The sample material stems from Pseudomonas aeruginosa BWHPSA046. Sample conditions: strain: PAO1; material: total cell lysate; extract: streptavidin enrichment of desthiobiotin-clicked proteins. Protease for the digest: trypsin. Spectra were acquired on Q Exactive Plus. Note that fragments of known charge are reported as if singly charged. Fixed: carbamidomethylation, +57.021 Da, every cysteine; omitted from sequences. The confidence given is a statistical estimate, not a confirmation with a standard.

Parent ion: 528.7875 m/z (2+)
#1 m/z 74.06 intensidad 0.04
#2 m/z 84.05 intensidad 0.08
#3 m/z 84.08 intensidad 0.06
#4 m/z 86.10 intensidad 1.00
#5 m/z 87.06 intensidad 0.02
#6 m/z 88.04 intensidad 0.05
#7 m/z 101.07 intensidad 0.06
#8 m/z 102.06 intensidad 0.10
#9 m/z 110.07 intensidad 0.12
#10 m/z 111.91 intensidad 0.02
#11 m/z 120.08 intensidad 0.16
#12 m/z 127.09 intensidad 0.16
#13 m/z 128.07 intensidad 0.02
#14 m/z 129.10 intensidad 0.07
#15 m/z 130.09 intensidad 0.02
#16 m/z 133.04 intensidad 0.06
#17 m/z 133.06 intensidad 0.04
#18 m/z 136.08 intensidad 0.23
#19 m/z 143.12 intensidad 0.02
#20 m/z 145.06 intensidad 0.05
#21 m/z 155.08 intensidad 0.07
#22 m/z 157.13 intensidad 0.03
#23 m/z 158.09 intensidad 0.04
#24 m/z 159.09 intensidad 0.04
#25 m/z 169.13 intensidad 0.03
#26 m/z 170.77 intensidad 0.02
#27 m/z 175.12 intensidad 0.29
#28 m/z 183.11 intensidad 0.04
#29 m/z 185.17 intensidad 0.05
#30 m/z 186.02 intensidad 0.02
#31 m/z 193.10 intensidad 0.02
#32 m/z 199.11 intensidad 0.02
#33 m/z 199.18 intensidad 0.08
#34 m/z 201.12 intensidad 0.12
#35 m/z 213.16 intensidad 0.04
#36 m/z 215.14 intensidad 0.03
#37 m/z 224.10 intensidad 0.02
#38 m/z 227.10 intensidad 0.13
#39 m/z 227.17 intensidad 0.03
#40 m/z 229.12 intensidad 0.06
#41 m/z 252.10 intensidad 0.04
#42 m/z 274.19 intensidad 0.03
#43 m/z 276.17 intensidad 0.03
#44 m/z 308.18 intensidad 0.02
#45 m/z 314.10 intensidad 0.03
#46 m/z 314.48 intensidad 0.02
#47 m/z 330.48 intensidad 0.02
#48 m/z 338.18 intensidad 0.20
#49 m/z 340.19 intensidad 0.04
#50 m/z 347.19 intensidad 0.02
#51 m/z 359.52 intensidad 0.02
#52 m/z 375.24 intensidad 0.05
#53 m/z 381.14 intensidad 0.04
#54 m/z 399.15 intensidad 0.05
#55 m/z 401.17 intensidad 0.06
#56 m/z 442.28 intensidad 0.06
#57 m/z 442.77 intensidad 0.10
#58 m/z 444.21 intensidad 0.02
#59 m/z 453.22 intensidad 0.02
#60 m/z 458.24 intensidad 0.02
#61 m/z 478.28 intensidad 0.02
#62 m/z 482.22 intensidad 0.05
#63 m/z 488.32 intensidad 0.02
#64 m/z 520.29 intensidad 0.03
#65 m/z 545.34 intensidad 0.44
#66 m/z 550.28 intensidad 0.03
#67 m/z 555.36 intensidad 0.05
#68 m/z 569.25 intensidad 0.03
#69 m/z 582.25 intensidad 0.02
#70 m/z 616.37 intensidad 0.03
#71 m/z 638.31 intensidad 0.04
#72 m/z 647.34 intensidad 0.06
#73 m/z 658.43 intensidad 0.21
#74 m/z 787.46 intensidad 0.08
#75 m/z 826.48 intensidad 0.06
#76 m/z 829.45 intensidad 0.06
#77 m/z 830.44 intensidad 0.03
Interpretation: DGPELGIVTR
Probability: 99%
Modifications: none
Chemical formula: C45H77N13O16
Cleavages seen: 8 of 9
Neutral mass: 1055.560 Da
Marked peaks: 175.12 -> y1 +R | 276.17 -> y2 +T | 375.24 -> y3 +V | 488.32 -> y4 +I | 545.34 -> y5 +G | 658.43 -> y6 +L | 787.46 -> y7 +E | 442.77 -> y8++ +P | 399.15 -> b4 | 569.25 -> b6 +LG | 158.09 -> y1-NH3 | 252.10 -> b3-H2O | 381.14 -> b4-H2O | 88.04 -> a1 | 145.06 -> a2 | 127.09 -> internal GP-CO | 155.08 -> internal GP | 183.11 -> internal VT-H2O | 185.17 -> internal IV-CO | 199.11 -> internal PE-CO | 201.12 -> internal VT | 213.16 -> internal IV | 227.10 -> internal PE | 340.19 -> internal PEL | 74.06 -> imm T | 84.05 -> imm E-H2O | 86.10 -> imm L/I | 102.06 -> imm E